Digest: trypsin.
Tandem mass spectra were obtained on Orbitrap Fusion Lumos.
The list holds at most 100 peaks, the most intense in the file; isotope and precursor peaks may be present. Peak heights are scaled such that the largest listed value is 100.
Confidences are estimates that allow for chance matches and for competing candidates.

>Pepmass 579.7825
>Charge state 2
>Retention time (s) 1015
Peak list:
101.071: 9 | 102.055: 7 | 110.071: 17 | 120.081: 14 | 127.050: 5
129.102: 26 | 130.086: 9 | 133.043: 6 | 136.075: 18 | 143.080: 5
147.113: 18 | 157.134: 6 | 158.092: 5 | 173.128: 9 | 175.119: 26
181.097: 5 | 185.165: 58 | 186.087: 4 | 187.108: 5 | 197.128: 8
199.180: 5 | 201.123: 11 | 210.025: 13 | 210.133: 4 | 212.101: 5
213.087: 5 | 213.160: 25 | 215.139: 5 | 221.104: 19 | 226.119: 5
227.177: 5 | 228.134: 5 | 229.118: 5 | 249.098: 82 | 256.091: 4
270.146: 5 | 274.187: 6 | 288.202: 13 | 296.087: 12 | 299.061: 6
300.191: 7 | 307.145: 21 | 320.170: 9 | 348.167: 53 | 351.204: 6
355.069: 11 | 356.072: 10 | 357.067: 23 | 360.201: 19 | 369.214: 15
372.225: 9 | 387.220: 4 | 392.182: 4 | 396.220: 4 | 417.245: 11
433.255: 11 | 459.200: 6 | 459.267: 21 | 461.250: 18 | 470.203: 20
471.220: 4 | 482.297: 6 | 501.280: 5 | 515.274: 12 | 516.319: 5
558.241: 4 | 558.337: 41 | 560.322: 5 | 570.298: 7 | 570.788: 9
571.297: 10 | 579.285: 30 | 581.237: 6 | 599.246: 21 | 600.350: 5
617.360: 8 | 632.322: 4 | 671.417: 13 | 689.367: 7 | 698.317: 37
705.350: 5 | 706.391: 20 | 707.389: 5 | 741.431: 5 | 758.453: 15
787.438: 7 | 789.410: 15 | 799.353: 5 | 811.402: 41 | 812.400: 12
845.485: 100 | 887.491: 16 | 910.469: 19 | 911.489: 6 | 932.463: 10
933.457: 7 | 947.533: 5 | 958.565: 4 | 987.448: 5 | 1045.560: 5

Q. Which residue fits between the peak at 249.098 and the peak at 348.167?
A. A gap of 99.069 fits valine (V), residue mass 99.068.

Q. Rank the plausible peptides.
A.
1) [Gln->pyro-Glu]-QHVIVEYC[Carbamidomethyl]K [99%]

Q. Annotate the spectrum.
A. imm(Q) = 101.071, imm(E) = 102.055, imm(H) = 110.071, y1-H2O = 129.102, y1-NH3 = 130.086, imm(C(cam)) = 133.043, imm(Y) = 136.075, y1 = 147.113, a2 = 221.104, b2 = 249.098, y2 = 307.145, a3 = 320.170, b3 = 348.167, int(VEY) = 392.182, a4 = 433.255, b4 = 461.250, y3 = 470.203, b5 = 560.322, y4-H2O = 581.237, y4 = 599.246, b6 = 689.367, y5 = 698.317, y6 = 811.402, y6 M+1 = 812.400, y7 = 910.469

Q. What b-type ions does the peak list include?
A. b2, b3, b4, b5 and b6.

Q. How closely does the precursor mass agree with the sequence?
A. theoretical_mz=579.7842; error=-3.0 ppm.